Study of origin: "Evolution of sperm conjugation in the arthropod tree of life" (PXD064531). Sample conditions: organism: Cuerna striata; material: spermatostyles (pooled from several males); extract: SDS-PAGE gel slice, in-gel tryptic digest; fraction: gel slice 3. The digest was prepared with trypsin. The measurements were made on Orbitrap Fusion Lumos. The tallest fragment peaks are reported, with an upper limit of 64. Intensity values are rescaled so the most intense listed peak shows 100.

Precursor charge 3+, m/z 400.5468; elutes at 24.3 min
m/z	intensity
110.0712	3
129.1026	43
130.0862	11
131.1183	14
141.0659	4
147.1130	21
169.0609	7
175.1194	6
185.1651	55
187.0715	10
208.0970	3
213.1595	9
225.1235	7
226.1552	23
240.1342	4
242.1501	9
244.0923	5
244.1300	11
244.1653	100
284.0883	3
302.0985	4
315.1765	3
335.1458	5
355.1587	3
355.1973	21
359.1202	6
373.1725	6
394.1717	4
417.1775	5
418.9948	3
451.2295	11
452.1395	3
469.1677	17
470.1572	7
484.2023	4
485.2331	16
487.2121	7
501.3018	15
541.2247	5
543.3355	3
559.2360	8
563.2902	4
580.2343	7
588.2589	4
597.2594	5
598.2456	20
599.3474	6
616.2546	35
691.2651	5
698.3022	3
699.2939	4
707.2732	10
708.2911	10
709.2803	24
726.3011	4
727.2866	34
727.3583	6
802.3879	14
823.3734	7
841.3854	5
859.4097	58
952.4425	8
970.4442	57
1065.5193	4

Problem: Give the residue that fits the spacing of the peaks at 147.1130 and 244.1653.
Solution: They sit 97.0523 apart, and that matches proline (P) (residue mass 97.0528).

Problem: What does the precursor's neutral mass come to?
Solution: Result 1198.619 Da; calc: (m/z − 1.00728) × 3.

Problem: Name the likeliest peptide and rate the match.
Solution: VLQGGEDKEPK
Posterior probability: 99%

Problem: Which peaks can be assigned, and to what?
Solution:
244.1653 → y(2)
859.4097 → y(8)
970.4442 → y(9)-NH3
185.1651 → a(2)
129.1026 → y(1)-H2O
226.1552 → y(2)-H2O
147.1130 → y(1)
355.1973 → y(3)-H2O
485.2331 → y(9)-H2O++
501.3018 → y(4)
802.3879 → y(7)
130.0862 → y(1)-NH3
244.1300 → int. DK
187.0715 → int. GE
242.1501 → y(4)-H2O++
213.1595 → b(2)
169.0609 → int. GE-H2O
373.1725 → int. EDK
727.3583 → y(6)-H2O
359.1202 → int. GGED
244.0923 → int. GGE
302.0985 → int. GED
355.1587 → int. EDK-H2O
284.0883 → int. GED-H2O

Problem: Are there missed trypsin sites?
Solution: The peptide has 1, after K8.

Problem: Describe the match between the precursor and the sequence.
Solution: Expected m/z 400.5471; deviation -0.7 ppm.